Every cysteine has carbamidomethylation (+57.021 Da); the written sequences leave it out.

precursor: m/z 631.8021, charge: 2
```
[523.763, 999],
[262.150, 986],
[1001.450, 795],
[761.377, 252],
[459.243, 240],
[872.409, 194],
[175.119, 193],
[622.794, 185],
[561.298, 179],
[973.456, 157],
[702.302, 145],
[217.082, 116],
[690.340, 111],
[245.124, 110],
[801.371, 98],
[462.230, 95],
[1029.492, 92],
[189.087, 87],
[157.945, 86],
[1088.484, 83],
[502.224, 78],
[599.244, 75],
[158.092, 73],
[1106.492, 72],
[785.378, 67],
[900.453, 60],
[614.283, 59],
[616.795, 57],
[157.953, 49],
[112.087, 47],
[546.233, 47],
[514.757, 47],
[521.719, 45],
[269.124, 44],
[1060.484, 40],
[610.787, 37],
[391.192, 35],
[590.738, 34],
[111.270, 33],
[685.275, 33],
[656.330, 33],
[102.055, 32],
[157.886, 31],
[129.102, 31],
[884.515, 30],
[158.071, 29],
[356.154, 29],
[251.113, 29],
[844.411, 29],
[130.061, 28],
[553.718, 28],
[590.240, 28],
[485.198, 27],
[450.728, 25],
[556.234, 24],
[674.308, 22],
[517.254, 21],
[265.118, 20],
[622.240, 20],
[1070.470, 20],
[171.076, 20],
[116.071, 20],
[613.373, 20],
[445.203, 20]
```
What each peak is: 175.12 y1; 262.15 y2; 391.19 y3; 462.23 y4; 561.30 y5; 690.34 y6; 761.38 y7; 459.24 y8(2+); 523.76 y9(2+); 217.08 b2; 502.22 b4; 702.30 b6; 801.37 b7; 872.41 b8; 1001.45 b9; 1088.48 b10; 158.09 y1-NH3; 245.12 y2-NH3; 445.20 y4-NH3; 900.45 y8-NH3; 450.73 y8-NH3(2+); 1029.49 y9-NH3; 514.76 y9-H2O(2+); 485.20 b4-NH3; 556.23 b5-NH3; 685.28 b6-NH3; 1070.47 b10-H2O; 189.09 a2; 674.31 a6; 844.41 a8; 973.46 a9; 1060.48 a10; 622.79 precursor-H2O(2+); 102.06 E immonium; 112.09 R-NH3 immonium
Candidate peptides:
  SEERAEVAESR (99%)
PTMs: none | Formula: C49H83N17O22 | Calculated monoisotopic mass: 1261.5899 Da | Mass error: -0.2 ppm | Explained intensity: 84%

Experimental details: Sample from Homo sapiens. Conditions of this sample: material: right atrium biopsy; clinical group: mitral valve regurgitation; fraction: 2. Enzyme: trypsin. The fragmentation method was HCD, and the measurements were made on Q Exactive.